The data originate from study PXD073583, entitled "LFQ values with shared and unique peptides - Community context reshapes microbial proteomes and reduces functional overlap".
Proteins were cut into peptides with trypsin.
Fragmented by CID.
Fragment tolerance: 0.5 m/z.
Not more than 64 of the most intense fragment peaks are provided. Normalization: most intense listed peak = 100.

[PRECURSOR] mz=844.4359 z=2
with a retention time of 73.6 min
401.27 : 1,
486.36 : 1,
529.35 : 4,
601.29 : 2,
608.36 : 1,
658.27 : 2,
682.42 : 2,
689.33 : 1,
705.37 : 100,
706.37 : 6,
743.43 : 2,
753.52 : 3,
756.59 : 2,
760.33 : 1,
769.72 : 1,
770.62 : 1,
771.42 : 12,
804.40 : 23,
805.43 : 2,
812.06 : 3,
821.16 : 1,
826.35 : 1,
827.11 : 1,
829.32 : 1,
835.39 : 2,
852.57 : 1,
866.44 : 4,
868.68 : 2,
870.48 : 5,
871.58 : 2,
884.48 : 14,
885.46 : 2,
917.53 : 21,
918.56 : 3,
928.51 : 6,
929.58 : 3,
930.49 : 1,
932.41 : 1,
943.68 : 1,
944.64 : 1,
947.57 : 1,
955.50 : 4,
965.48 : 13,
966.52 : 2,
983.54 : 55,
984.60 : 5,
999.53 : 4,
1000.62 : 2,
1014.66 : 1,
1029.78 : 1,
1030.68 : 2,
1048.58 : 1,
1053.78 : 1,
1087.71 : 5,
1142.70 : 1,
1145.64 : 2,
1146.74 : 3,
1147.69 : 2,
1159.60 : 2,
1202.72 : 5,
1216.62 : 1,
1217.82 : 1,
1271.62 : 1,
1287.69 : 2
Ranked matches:
1. ALSDVDGILVPGGFGDR | 0.90
Molecular formula: C74H118N20O25
Mass error: -0.3 ppm
Intensity explained: 77%
Bonds covered: 5 of 16
Measured neutral mass: 1686.857 Da
Stretches of unproven order: A1-V5, G7-I8, P11-R17
Peak annotations:
401.27 : 1 (unknown),
486.36 : 1 (unknown),
529.35 : 4 (unknown),
601.29 : 2 (unknown),
608.36 : 1 (unknown),
658.27 : 2 (unknown),
682.42 : 2 (unknown),
689.33 : 1 (unknown),
705.37 : 100 (y7),
706.37 : 6 (y7 iso1),
743.43 : 2 (unknown),
753.52 : 3 (b8-H2O),
756.59 : 2 (unknown),
760.33 : 1 (unknown),
769.72 : 1 (unknown),
770.62 : 1 (unknown),
771.42 : 12 (b8),
804.40 : 23 (y8),
805.43 : 2 (y8 iso1),
812.06 : 3 (unknown),
821.16 : 1 (unknown),
826.35 : 1 (unknown),
827.11 : 1 (unknown),
829.32 : 1 (unknown),
835.39 : 2 (unknown),
852.57 : 1 (unknown),
866.44 : 4 (b9-H2O),
868.68 : 2 (unknown),
870.48 : 5 (unknown),
871.58 : 2 (unknown),
884.48 : 14 (b9),
885.46 : 2 (b9 iso1),
917.53 : 21 (y9),
918.56 : 3 (y9 iso1),
928.51 : 6 (unknown),
929.58 : 3 (unknown),
930.49 : 1 (unknown),
932.41 : 1 (unknown),
943.68 : 1 (unknown),
944.64 : 1 (unknown),
947.57 : 1 (unknown),
955.50 : 4 (a10),
965.48 : 13 (b10-H2O),
966.52 : 2 (b10-H2O iso1),
983.54 : 55 (b10),
984.60 : 5 (b10 iso1),
999.53 : 4 (unknown),
1000.62 : 2 (unknown),
1014.66 : 1 (unknown),
1029.78 : 1 (unknown),
1030.68 : 2 (unknown),
1048.58 : 1 (unknown),
1053.78 : 1 (unknown),
1087.71 : 5 (y11),
1142.70 : 1 (unknown),
1145.64 : 2 (unknown),
1146.74 : 3 (unknown),
1147.69 : 2 (unknown),
1159.60 : 2 (unknown),
1202.72 : 5 (y12),
1216.62 : 1 (unknown),
1217.82 : 1 (unknown),
1271.62 : 1 (unknown),
1287.69 : 2 (unknown)